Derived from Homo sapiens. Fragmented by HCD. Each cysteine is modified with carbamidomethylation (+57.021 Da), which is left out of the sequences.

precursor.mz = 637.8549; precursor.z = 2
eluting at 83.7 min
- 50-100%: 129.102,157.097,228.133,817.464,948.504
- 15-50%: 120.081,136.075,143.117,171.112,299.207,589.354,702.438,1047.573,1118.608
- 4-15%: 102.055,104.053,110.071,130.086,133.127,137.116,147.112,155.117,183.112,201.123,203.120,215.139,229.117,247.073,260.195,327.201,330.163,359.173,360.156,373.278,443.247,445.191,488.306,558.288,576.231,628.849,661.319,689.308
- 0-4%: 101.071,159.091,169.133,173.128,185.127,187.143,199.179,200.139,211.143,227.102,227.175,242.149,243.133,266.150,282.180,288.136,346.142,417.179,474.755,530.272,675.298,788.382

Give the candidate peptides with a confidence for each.
1) GVAVMDITDIIK - 0.99

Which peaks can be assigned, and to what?
y1 = 147.112, y2 = 260.195, y3 = 373.278, y4 = 488.306, y5 = 589.354, y6 = 702.438, y7 = 817.464, y8 = 948.504, y8^2 = 474.755, y9 = 1047.573, y10 = 1118.608, b2 = 157.097, b3 = 228.133, b4 = 327.201, y1-NH3 = 130.086, a2 = 129.102, a3 = 200.139, a4 = 299.207, prec-H2O^2 = 628.849, int. VA-CO = 143.117, int. VA = 171.112, int. IT-CO = 187.143, int. II-CO = 199.179, int. DI-CO = 201.123, int. IT = 215.139, int. II = 227.175, int. DI = 229.117, int. MD = 247.073, int. DIT = 330.163, int. VMD = 346.142, int. MDI = 360.156, int. AVMD = 417.179, int. ITDI = 443.247, int. DITD = 445.191, imm M = 104.053

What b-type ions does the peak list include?
b2, b3 and b4.

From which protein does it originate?
Dedicator of cytokinesis protein 2 (DOCK2, Q92608), residues 324 to 335.

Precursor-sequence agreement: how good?
Since the calculated m/z is 637.8549, the error works out to +0.1 ppm.

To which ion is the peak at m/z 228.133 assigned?
m/z 228.133 = b3; the first 3 residues (GVA), charge 1+.